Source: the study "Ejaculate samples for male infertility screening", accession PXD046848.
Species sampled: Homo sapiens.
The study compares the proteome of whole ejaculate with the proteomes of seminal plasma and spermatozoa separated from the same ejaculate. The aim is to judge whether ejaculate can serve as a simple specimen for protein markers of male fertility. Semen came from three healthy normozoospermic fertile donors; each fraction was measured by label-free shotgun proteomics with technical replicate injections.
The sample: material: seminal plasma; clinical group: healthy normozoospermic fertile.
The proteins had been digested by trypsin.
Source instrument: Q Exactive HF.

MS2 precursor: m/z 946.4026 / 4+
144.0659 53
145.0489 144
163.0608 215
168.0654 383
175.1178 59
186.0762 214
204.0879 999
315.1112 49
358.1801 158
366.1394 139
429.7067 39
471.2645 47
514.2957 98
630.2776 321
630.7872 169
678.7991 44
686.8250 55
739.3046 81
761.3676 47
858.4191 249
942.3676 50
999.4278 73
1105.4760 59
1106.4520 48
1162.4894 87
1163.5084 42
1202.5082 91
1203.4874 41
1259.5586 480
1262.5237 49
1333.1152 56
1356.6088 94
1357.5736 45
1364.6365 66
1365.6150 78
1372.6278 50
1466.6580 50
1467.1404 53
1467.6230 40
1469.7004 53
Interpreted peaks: no ion series assigned
Hits: none found
Precursor neutral mass: 3781.581 Da